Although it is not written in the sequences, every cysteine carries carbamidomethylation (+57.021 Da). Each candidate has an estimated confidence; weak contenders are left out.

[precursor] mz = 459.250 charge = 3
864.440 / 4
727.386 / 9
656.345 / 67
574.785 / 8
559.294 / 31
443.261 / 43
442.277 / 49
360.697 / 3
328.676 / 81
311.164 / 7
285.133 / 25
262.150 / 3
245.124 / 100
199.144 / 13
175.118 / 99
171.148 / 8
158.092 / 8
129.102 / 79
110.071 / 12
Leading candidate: VKHFHAPGGNGVR
How sure: high
Chemical formula: C61H94N22O15 | Calculated mass: 1374.7269 Da | Matched intensity: 53% | Bonds covered: 6 of 12 | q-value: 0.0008 | Protein match: Biotin carboxylase (accC, Q88QD6) | Protein's organism: Pseudomonas putida | Measured neutral mass: 1374.728 Da | Order not shown by the fragments: V1-K2, H3-F4, G8-V12
Matched peaks:
110.071 imm H
158.092 y1-NH3
175.118 y1
285.133 int HF
328.676 y7++
360.697 b6++
559.294 y6
574.785 y11++
656.345 y7
727.386 y8
864.440 y9

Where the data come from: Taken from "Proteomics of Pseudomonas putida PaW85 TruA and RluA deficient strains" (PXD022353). Species of origin: Pseudomonas putida KT2440. Recorded for this sample: strain: PaW85 (KT2440 isogenic); material: whole cells; genotype: wild type; medium: M9 glucose + casamino acids; time: mid-log phase. Protease used: trypsin. For these measurements the instrument was LTQ Orbitrap XL.